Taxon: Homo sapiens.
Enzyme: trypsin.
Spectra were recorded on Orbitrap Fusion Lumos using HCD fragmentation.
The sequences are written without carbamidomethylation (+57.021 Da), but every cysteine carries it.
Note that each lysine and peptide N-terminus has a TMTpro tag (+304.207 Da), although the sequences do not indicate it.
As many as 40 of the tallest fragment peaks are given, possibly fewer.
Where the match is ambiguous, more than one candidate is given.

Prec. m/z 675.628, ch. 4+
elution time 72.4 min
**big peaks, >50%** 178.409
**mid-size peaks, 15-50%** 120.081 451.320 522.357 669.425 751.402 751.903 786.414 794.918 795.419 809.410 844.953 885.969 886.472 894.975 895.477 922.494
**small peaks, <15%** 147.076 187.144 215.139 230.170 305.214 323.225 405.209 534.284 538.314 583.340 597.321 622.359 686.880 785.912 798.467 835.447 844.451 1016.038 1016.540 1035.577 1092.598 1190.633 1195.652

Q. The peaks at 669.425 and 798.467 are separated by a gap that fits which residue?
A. The two peaks differ by 129.042; this matches glutamate (E), residue mass 129.043.

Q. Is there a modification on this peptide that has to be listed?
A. No modification to report.

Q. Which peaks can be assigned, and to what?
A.
m/z 120.081: immonium F
m/z 187.144: int TL-CO
m/z 215.139: int TL
m/z 305.214: tag ion
m/z 451.320: y(1)
m/z 522.357: y(2)
m/z 538.314: b(6)²⁺
m/z 622.359: b(8)²⁺
m/z 669.425: y(3)
m/z 686.880: b(9)²⁺
m/z 751.402: b(10)²⁺
m/z 751.903: b(10)²⁺ isotope
m/z 785.912: b(11)-H2O²⁺
m/z 786.414: b(11)-H2O²⁺ isotope
m/z 794.918: b(11)²⁺
m/z 795.419: b(11)²⁺ isotope
m/z 798.467: y(4)
m/z 835.447: b(12)-H2O²⁺
m/z 844.451: b(12)²⁺
m/z 844.953: b(12)²⁺ isotope
m/z 885.969: b(13)-H2O²⁺
m/z 886.472: b(13)-H2O²⁺ isotope
m/z 894.975: b(13)²⁺
m/z 895.477: b(13)²⁺ isotope
m/z 1016.038: b(15)²⁺
m/z 1016.540: b(15)²⁺ isotope

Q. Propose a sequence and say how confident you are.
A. LERPFQPAEESVTLEFAK 99%

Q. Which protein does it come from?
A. RAB6-interacting golgin (GORAB, Q5T7V8), residues 307 to 324.

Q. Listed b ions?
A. b6, b8, b9, b10, b11, b12, b13 and b15.